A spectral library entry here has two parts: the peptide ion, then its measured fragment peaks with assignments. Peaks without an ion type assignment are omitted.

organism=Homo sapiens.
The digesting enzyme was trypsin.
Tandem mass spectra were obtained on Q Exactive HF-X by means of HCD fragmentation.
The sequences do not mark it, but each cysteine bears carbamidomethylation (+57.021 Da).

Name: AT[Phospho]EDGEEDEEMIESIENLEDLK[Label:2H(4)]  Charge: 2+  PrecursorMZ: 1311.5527
264.222	23	y_2
284.125	11	b_3-H3PO4
379.249	24	y_3
399.153	22	b_4-H3PO4
508.293	26	y_4
585.214	41	b_6-H3PO4
621.377	19	y_5
714.253	23	b_7-H3PO4
735.423	34	y_6
829.279	22	b_8-H3PO4
864.461	59	y_7
958.332	21	b_9-H3PO4
977.556	24	y_8
1064.581	72	y_9
1087.371	44	b_10-H3PO4
1175.600	16	y_10-H2O
1193.624	100	y_10
1218.403	34	b_11-H3PO4
1306.708	65	y_11
1331.494	25	b_12-H3PO4
1437.757	55	y_12
1460.534	12	b_13-H3PO4
1566.791	35	y_13
1695.824	24	y_14
1810.855	26	y_15
1939.900	24	y_16
Confidence: almost certain